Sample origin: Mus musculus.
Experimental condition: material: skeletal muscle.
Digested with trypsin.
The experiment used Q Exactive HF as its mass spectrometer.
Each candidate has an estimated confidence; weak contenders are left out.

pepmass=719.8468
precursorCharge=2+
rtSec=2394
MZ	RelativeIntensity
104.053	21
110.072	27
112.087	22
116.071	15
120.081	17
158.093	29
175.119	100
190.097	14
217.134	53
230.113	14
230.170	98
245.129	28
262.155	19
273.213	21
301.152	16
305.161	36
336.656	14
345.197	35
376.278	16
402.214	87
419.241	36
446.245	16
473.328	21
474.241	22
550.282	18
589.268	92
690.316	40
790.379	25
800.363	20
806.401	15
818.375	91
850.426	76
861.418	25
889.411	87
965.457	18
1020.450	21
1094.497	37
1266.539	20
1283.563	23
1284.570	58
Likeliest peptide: (tmt)-DEDTQAMPFR (99%)
Modifications: a TMT 6/10/11-plex tag on the N-terminus
Molecular formula: C58[13C]4H96N15[15N]O21S
Calculated monoisotopic mass: 1437.6761 Da
Error: +2.0 ppm
Backbone bonds with an ion: 8 of 9
Species: Gallus gallus
Neutral mass: 1437.679 Da
Stretches of unproven order: P8-F9
Assignments:
mz,ion
175.119,y1
419.241,y3
550.282,y4
850.426,y7
965.457,y8
1094.497,y9
345.197,b1
474.241,b2
589.268,b3
690.316,b4
818.375,b5
889.411,b6
1020.450,b7
158.093,y1-NH3
305.161,y2-NH3
402.214,y3-NH3
800.363,b5-H2O
446.245,a2
790.379,a5
861.418,a6
217.134,int. PF-CO
230.113,int. TQ
245.129,int. PF
301.152,int. TQA
104.053,M immonium
112.087,R-NH3 immonium
120.081,F immonium
230.170,cleaved tag